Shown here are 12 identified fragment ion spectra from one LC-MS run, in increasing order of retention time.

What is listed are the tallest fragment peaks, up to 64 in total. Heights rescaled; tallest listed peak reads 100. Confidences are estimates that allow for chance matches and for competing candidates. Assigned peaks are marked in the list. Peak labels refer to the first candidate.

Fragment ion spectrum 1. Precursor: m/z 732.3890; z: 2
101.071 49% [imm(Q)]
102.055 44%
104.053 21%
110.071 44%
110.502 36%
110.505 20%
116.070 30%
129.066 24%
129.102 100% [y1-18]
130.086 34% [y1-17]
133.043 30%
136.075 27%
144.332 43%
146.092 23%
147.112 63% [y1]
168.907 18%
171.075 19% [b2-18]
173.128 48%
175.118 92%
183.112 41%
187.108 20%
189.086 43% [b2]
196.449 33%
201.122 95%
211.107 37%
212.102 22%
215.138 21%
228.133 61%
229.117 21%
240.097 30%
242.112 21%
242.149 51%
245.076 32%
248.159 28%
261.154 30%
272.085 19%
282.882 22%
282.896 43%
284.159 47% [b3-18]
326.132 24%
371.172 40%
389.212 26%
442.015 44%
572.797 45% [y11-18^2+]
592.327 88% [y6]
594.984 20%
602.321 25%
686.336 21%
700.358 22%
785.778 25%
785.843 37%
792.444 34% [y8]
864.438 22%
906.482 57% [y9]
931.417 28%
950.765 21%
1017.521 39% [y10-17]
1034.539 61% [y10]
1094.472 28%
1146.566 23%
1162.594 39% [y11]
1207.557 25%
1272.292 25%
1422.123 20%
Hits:
1. STIQQNTVGTSSLK | 99%
Modified residues: none
Precursor mass error: +0.5 ppm
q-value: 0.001
Protein match: Zinc finger protein 451 (znf451, A0A671WWL6)

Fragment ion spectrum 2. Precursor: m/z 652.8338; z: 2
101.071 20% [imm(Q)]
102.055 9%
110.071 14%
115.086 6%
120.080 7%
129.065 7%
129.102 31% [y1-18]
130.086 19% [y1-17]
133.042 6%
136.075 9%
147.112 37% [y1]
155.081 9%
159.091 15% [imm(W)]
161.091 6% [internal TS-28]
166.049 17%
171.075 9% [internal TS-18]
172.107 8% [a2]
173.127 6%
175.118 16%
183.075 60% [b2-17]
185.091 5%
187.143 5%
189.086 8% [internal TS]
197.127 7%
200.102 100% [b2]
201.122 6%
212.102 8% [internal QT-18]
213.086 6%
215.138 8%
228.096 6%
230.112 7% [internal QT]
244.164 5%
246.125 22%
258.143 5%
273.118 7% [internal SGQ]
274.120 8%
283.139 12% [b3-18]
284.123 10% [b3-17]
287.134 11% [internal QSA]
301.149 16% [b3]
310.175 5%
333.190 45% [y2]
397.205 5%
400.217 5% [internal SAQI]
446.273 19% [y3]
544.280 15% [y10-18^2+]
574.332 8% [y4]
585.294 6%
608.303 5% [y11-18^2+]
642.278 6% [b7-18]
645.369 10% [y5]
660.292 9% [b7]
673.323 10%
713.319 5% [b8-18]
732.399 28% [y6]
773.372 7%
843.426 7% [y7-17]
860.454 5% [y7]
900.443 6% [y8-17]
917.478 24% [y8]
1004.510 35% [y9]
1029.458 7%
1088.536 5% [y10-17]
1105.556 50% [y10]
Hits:
1. AQTSGQSAQIWK | 99%
Modified residues: none
Precursor mass error: +0.8 ppm
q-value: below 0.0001
Protein match: Glycine--tRNA ligase (GARS1, A0A671WEN4)

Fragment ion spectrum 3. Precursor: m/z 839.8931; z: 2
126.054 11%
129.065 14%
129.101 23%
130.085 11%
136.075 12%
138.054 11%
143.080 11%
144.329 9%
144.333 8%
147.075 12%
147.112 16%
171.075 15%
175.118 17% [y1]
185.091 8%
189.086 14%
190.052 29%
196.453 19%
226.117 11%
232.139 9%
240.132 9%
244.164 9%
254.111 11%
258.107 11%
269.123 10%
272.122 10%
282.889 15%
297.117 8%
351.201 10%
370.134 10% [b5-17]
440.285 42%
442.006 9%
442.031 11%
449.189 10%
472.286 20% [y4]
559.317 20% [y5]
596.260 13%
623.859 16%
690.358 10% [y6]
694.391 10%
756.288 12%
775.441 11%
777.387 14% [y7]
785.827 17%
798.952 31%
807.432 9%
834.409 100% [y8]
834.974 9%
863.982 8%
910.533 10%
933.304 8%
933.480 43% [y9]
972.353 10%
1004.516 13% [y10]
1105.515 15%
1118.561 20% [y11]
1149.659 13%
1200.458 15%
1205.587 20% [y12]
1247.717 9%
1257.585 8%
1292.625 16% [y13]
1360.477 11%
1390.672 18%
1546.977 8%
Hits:
1. SGAGNSSNAVGSMSPLSR | 99%
Modified residues: none
Precursor mass error: -1.4 ppm
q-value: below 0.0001
Protein match: non-specific serine/threonine protein kinase (SMG1, A0A671VH88)

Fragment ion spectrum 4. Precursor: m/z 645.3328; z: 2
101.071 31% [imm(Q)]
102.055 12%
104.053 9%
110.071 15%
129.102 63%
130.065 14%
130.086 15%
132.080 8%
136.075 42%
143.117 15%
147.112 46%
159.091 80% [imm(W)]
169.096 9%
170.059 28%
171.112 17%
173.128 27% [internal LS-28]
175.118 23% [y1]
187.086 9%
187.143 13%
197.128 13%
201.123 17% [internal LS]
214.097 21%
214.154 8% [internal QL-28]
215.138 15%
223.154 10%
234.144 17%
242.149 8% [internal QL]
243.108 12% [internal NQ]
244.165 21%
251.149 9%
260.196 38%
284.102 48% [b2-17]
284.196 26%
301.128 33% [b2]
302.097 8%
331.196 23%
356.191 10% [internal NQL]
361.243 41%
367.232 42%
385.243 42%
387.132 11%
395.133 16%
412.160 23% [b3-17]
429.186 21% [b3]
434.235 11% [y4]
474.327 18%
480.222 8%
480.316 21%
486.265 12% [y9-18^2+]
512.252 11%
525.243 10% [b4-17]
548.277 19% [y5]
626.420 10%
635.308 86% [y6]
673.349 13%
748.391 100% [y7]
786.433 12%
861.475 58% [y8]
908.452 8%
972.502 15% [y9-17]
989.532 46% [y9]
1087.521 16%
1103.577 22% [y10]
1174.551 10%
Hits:
1. WNQLLSNSTAR | 99%
Modified residues: none
Precursor mass error: -1.0 ppm
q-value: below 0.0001
Protein match: Spectrin alpha chain, non-erythrocytic 1 (SPTAN1, A0A671Y1K4)

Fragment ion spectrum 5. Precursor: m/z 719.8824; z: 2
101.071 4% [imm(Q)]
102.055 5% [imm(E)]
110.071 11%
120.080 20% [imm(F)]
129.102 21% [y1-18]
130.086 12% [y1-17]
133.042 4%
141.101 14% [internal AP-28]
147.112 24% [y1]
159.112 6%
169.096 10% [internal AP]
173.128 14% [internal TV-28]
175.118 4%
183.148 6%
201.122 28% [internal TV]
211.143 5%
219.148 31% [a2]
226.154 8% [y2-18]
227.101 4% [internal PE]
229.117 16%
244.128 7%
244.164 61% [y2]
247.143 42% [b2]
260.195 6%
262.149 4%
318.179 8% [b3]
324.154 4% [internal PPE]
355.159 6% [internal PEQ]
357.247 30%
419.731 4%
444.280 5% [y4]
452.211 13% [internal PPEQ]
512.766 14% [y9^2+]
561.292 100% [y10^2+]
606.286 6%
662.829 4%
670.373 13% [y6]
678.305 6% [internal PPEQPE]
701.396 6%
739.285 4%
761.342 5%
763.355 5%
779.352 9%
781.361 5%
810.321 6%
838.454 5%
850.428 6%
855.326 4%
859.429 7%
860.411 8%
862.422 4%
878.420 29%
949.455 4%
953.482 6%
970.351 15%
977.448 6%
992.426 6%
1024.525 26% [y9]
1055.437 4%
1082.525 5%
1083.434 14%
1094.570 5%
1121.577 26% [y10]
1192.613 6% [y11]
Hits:
1. VFAPPEQPETVPK | 99%
Modified residues: none
Precursor mass error: -0.1 ppm
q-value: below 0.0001
Protein match: Jupiter microtubule associated homolog 2 (JPT2, A0A671VQQ8)

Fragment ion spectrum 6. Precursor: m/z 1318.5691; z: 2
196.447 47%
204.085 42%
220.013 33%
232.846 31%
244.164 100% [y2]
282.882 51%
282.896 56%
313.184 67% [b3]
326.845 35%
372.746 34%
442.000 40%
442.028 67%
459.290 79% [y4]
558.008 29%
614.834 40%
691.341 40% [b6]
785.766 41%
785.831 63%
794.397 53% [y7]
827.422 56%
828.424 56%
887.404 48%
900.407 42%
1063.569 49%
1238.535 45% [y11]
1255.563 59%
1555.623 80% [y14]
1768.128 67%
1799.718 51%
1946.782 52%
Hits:
1. VVNYSQFNESDDADEEYGDSKPK | 90%
Modified residues: none
Precursor mass error: +1.5 ppm
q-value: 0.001
Protein match: Nuclear casein kinase and cyclin-dependent kinase substrate 1a (NUCKS1, A0A671VQ58)

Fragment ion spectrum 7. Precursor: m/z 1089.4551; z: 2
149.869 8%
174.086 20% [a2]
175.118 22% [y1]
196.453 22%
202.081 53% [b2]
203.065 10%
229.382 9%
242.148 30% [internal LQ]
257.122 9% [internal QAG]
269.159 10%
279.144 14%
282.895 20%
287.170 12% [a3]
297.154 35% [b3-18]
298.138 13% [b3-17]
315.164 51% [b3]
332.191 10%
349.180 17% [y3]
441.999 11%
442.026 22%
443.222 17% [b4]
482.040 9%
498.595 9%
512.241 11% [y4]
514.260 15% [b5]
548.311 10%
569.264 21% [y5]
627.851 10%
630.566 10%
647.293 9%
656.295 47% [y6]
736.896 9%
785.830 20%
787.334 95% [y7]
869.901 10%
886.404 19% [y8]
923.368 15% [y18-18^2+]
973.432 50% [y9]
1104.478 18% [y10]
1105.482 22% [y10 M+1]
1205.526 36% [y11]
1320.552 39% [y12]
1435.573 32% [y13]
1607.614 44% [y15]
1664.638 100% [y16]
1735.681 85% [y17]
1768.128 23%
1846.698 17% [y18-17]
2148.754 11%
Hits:
1. NSLQAGGDDDTMSVMSGYSSR | 99%
Modified residues: none
Precursor mass error: -2.0 ppm
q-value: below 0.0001
Protein match: Cohesin subunit SA (STAG2, A0A671YXC6)

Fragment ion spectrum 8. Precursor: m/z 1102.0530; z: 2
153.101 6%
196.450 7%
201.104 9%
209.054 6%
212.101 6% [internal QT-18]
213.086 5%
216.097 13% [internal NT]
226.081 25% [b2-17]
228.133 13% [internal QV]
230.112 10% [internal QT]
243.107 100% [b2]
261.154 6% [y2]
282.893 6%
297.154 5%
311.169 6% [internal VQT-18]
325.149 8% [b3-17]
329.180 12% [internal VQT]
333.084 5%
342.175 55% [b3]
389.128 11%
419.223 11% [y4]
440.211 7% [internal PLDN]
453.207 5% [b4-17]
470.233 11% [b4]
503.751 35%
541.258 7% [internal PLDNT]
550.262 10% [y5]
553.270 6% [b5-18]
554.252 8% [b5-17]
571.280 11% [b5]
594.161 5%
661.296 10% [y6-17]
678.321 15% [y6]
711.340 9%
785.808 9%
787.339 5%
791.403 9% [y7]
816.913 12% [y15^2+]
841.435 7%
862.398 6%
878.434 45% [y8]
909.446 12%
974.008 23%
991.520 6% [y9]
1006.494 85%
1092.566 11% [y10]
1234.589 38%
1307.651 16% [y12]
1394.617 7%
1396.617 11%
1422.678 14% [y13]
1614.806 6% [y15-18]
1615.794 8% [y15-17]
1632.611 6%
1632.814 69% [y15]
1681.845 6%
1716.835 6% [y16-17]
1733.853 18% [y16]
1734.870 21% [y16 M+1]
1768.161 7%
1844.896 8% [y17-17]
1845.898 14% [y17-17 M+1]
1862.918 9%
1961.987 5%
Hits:
1. NQVQTPLDNTTISLQMGTNK | 99%
Modified residues: none
Precursor mass error: -1.6 ppm
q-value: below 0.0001
Protein match: Calponin (cnn2, A0A671UK19)

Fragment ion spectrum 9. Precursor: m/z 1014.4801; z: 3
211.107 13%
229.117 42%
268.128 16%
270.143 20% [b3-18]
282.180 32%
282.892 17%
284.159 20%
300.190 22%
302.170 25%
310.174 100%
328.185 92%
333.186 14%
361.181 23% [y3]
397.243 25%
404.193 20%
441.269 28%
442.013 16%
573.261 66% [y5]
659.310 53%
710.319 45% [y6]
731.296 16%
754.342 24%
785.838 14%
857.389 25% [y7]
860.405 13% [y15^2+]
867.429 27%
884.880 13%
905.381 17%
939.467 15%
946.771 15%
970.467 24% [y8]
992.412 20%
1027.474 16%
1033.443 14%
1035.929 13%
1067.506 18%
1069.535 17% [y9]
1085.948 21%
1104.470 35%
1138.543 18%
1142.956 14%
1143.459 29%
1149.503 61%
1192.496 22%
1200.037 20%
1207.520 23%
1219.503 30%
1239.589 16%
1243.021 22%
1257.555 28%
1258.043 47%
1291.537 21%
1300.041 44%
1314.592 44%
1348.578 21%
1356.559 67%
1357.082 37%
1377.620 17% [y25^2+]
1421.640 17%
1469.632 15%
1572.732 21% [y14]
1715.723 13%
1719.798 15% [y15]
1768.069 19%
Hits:
1. VSTPSTTSDLTTMFSNNSTVLFHPDGER | 90%
Modified residues: none
Precursor mass error: +3.3 ppm
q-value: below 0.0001
Protein match: BCL10 immune signaling adaptor (bcl10, A0A671VIF3)

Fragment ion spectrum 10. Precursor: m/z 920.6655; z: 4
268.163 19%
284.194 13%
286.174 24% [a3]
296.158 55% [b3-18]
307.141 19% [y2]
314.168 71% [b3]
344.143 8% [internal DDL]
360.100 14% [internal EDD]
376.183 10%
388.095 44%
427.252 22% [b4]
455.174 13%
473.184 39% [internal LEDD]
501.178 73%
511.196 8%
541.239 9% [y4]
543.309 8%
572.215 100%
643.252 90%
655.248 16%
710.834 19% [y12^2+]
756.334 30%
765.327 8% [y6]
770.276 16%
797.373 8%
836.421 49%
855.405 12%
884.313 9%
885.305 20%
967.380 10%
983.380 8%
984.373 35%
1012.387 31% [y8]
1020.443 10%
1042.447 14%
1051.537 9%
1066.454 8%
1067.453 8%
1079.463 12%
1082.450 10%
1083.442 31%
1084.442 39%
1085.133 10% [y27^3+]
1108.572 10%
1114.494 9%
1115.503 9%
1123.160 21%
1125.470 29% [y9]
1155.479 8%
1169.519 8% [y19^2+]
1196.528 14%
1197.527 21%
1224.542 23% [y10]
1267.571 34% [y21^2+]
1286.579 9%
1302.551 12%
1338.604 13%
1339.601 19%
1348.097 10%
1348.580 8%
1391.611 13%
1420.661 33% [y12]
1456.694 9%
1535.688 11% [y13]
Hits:
1. [+42.0106]-ASILEDDLSC[+57.0215]PVC[+57.0215]HDVYKDPVVLSC[+57.0215]SHSFC[+57.0215]K | 90%
Modified residues: acetylation on the N-terminus, carbamidomethylation on C10, carbamidomethylation on C13, carbamidomethylation on C25 and carbamidomethylation on C30
Precursor mass error: -3.6 ppm
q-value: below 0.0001
Protein match: Uncharacterized protein (A0A671UJD5)
Further peaks fit a co-eluting peptide: IDFYFDENPYFENK (2+, m/z 920.90): b3 376.18, y6 797.37, y9 1155.48, y10 1302.55

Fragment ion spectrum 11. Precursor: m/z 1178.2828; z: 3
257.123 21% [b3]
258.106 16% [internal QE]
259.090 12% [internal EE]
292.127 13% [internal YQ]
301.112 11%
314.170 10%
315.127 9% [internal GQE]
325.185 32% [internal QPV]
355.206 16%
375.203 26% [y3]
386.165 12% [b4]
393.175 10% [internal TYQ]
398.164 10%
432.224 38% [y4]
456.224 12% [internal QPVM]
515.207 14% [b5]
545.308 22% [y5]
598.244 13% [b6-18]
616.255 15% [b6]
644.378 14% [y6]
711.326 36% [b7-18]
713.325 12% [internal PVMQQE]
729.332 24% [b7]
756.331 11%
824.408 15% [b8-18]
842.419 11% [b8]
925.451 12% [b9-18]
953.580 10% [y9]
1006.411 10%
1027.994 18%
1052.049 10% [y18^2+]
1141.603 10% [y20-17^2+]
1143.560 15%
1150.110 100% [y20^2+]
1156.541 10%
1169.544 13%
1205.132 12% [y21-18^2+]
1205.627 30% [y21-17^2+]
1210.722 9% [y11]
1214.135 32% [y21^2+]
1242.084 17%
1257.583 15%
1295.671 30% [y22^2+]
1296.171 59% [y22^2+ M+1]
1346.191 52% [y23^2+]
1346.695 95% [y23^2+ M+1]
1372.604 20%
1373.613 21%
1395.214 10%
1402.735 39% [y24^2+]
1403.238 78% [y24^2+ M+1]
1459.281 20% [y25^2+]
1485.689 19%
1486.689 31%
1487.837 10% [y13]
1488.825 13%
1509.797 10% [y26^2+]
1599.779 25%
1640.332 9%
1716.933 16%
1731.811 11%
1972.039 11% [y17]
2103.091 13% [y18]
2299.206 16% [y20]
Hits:
1. AGQEETLLTYQPVMQQEVNYTRPVIVLGPMK | 99%
Modified residues: none
Precursor mass error: +4.5 ppm
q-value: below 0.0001
Protein match: Disks large homolog 1 (LOC115590749, A0A671YPS3)
Further peaks fit a co-eluting peptide: DGQPLNMILDDGGDLTNMVHAK (2+, m/z 1177.56): b3 301.11, y3 355.21, b4 398.16, b7 756.33, y12 1257.58, y13 1372.60, y14 1485.69

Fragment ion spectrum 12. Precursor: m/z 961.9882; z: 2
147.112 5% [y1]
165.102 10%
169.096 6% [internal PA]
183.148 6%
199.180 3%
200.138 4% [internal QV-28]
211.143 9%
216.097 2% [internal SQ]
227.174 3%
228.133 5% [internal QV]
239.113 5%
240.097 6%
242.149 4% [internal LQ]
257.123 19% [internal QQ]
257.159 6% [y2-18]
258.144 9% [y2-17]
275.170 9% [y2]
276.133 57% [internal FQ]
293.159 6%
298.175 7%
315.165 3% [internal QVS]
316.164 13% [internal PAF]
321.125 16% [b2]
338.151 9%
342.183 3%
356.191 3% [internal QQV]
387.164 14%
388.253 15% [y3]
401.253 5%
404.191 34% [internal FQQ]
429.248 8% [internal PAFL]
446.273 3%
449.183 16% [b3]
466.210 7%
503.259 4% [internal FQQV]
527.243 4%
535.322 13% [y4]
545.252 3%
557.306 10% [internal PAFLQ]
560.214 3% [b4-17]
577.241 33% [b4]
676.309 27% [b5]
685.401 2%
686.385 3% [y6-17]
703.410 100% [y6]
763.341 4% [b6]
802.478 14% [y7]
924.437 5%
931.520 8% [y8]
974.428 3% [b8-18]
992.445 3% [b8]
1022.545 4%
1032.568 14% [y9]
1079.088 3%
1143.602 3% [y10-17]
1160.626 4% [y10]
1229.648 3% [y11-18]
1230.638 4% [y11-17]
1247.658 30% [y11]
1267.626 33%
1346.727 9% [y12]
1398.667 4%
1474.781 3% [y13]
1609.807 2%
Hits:
1. [+42.0106]-MFQQVSQTEVPAFLQK | 99%
Modified residues: acetylation on the N-terminus
Precursor mass error: +0.6 ppm
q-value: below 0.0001
Protein match: protein-arginine deiminase (PADI1, A0A671YIK1)

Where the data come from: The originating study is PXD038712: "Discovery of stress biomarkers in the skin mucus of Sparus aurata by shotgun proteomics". The sample was taken from Sparus aurata. Sample details: material: skin mucus; treatment: repeated net-handling. Cleaved with trypsin. Instrument of acquisition: Q Exactive.